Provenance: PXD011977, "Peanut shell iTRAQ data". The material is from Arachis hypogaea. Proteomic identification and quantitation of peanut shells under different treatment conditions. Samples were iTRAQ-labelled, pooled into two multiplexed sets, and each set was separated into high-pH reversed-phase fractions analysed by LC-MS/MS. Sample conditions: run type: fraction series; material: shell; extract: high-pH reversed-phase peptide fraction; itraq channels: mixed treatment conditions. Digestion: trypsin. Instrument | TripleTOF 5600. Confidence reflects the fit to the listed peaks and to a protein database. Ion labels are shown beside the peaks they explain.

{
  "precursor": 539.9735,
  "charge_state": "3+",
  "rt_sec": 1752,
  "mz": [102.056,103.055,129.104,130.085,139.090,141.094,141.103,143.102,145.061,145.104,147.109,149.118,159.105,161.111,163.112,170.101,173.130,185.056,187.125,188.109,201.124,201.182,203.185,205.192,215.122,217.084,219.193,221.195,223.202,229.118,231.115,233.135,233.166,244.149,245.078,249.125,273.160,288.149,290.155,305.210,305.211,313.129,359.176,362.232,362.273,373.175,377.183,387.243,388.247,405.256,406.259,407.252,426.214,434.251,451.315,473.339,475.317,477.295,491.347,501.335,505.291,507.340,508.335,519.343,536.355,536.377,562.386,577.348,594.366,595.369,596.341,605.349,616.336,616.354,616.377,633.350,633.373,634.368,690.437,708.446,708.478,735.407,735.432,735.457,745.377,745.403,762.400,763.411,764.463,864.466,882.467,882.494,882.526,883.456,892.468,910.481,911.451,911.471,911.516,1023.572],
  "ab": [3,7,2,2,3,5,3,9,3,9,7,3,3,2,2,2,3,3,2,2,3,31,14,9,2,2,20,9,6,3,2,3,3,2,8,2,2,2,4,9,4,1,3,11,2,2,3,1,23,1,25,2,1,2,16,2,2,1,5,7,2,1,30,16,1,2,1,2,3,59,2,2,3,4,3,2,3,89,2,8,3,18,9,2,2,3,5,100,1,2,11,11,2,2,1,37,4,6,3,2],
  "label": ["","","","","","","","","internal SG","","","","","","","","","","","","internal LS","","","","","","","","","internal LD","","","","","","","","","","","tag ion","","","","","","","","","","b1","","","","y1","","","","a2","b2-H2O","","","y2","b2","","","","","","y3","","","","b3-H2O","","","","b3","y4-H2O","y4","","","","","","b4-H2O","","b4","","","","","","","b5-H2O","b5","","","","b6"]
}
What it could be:
* [iTRAQ8plex]-TLDEFLSGK[iTRAQ8plex] (99%)
Molecular formula: C59[13C]14H120N16[15N]2O22; Monoisotopic mass: 1616.9235 Da; Precursor mass error: -15.3 ppm; Cleavages seen: 8 of 8; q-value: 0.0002; Species: Arachis hypogaea; Precursor neutral mass: 1616.899 Da